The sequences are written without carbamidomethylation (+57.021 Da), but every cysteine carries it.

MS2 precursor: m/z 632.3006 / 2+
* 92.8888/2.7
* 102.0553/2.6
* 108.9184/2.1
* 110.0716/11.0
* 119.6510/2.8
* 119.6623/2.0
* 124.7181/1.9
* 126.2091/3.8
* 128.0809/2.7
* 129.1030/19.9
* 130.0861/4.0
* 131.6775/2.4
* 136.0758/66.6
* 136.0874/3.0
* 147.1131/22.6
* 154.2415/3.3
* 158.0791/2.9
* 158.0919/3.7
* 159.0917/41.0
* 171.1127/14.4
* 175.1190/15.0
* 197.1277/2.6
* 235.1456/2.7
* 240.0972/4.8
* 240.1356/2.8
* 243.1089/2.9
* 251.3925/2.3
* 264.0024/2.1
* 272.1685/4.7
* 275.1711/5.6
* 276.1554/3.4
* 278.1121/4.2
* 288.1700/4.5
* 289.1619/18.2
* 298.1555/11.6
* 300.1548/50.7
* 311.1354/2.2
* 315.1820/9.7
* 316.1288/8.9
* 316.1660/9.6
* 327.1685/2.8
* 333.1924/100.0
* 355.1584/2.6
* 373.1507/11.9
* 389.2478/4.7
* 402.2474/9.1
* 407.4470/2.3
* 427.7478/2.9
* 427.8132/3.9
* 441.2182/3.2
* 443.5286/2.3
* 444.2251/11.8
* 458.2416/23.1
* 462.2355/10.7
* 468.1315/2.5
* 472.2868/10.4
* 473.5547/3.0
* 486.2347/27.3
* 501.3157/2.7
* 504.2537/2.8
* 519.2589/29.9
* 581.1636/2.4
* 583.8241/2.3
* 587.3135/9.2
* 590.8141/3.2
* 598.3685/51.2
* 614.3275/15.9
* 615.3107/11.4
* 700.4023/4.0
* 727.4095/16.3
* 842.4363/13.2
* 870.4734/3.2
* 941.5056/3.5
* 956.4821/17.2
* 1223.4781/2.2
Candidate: SGYNDEPVLGGR (0.99)
Formula: C53H82N16O20
Monoisotopic mass: 1262.5891 Da
Share of listed intensity explained: 27%
Backbone bonds with an ion: 8 of 11
Organism: Drosophila melanogaster
Observed mass: 1262.587 Da
Order taken from the database: S1-Y3
Assigned peaks:
| m/z | ion |
|---|---|
| 102.0553 | imm E |
| 136.0758 | imm Y |
| 158.0919 | y1-NH3 |
| 175.1190 | y1 |
| 289.1619 | y3 |
| 402.2474 | y4 |
| 501.3157 | y5 |
| 598.3685 | y6 |
| 727.4095 | y7 |
| 842.4363 | y8 |
| 956.4821 | y9 |

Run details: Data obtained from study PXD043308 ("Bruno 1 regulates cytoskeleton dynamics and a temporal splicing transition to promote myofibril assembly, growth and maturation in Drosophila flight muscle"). This one is from Drosophila melanogaster. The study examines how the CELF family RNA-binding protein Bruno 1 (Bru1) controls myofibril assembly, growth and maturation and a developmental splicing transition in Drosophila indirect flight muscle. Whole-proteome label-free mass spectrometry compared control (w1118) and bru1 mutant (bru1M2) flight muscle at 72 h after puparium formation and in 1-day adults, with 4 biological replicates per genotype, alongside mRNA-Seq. Sample conditions: material: flight muscle. The peptides result from digestion with trypsin. How were the spectra acquired? On Q Exactive HF, using HCD.